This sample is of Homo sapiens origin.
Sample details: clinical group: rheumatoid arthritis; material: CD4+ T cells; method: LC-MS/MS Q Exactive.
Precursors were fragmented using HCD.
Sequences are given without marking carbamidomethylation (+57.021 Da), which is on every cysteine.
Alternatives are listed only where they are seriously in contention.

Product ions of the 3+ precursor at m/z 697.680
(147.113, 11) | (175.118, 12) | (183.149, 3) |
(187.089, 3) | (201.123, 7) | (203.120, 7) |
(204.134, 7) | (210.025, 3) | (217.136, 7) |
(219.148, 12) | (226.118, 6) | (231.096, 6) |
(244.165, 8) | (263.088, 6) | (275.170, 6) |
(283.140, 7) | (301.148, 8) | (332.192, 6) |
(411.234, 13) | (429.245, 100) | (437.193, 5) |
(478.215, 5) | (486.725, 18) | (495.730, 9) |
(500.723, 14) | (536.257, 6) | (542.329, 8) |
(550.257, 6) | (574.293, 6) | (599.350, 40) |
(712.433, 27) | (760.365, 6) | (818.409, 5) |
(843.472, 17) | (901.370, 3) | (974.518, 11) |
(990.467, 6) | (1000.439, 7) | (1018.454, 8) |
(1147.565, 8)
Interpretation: EEKKDCEVVMMIGLPGAGK - secure, 99%
Elemental formula: C88H151N23O29S3 | Monoisotopic mass: 2090.0210 Da | Explained intensity: 65% | Cleavages seen: 11 of 18 | Species: Homo sapiens | Observed mass: 2090.018 Da | Order not fixed by the main ion series: E1-V8
Peak annotations: 429.245 is y_5+, 599.350 is y_7+, 712.433 is y_8+, 843.472 is y_9+, 500.723 is b_8-H2O++, 147.113 is y_1+, 974.518 is y_10+, 1018.454 is b_8+, 542.329 is y_6+, 204.134 is y_2+, 1000.439 is b_8-H2O+, 283.140 is internal PGAG, 332.192 is y_4+, 263.088 is internal MM, 275.170 is y_3+, 226.118 is internal PGA, 550.257 is b_9-H2O++, 231.096 is a_2+, 901.370 is b_7-H2O+